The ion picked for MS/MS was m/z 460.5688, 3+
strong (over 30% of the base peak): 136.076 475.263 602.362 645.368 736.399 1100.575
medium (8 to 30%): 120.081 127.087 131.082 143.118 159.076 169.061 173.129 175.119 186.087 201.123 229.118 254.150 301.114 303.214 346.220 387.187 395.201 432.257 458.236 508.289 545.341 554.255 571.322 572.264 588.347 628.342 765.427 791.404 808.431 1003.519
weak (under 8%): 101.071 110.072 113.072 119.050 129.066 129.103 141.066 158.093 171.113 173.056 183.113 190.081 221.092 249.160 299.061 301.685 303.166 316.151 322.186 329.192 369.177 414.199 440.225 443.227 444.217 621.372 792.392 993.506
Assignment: ASLDGQYGLEK[+43.0058]R - probable, 90%
Precursor error: +0.3 ppm | Share of listed intensity explained: 63% | Organism: Pseudomonas aeruginosa | Neutral mass: 1378.685 Da | Residues whose order the peaks leave open: A1-S2, L3-D4, G5-Q6
Annotated peaks: 101.071 [immonium Q], 131.082 [a2], 136.076 [immonium Y], 141.066 [b2-H2O], 143.118 [GL-CO internal], 158.093 [y1-NH3], 159.076 [b2], 171.113 [GL internal], 173.056 [DG internal], 173.129 [SL-CO internal], 175.119 [y1], 183.113 [SL-H2O internal], 186.087 [GQ internal], 201.123 [SL internal], 221.092 [YG internal], 229.118 [LD internal], 254.150 [b3-H2O], 301.114 [DGQ internal], 316.151 [SLD internal], 329.192 [y2-NH3], 346.220 [y2], 369.177 [b4-H2O], 387.187 [b4], 414.199 [LDGQ internal], 458.236 [y3-NH3], 475.263 [y3], 554.255 [b6-H2O], 571.322 [y4-NH3], 572.264 [b6], 588.347 [y4], 628.342 [y5-NH3], 645.368 [y5], 791.404 [y6-NH3], 808.431 [y6], 993.506 [y8]

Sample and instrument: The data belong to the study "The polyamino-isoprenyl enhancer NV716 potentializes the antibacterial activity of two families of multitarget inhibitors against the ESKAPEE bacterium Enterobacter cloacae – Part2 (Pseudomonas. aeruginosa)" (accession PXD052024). Species: Pseudomonas aeruginosa BWHPSA046. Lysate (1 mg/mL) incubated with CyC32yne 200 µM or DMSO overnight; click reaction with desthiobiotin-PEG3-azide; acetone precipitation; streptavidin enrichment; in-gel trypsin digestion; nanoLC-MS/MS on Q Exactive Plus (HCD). Digestion of the proteins employed trypsin. MS instrument: Q Exactive Plus. Fragment peaks have been charge-reduced to 1+ wherever their charge could be determined.